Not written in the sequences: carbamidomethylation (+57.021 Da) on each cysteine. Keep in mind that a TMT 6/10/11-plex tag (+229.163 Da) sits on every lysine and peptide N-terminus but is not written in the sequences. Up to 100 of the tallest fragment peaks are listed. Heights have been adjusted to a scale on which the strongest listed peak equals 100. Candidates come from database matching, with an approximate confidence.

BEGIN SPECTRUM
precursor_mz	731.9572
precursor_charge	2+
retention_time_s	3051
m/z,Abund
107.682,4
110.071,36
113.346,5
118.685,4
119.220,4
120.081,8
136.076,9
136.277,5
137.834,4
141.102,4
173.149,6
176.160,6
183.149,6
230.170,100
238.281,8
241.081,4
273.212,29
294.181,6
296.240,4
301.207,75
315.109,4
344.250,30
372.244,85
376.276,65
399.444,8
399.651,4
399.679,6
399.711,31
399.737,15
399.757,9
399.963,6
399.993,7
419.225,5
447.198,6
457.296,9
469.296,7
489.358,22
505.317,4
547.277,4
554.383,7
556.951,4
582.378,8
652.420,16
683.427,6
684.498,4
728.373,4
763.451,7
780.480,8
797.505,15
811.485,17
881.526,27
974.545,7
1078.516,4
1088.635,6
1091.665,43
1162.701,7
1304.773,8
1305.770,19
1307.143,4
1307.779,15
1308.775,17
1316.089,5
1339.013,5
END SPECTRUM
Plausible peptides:
  AAPITQYLK (0.99)
Modifications: only the fixed ones
Theoretical neutral mass: 1461.8961 Da
Cleavages seen: 8 of 8
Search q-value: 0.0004
Precursor neutral mass: 1461.900 Da
Order not shown by the fragments: none
Assignments: Imm-Y = 136.076 | intact tag = 230.170 | a1 = 273.212 | b1 = 301.207 | a2 = 344.250 | b2 = 372.244 | y1 = 376.276 | b3 = 469.296 | y2 = 489.358 | a4 = 554.383 | b4 = 582.378 | y3 = 652.420 | b5 = 683.427 | y4-NH3 = 763.451 | y4 = 780.480 | b6 = 811.485 | y5 = 881.526 | b7 = 974.545 | y7 = 1091.665 | y8 = 1162.701

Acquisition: This one is from Rattus norvegicus. Enzyme used for proteolysis: trypsin. Fragmentation: HCD; instrument: Q Exactive.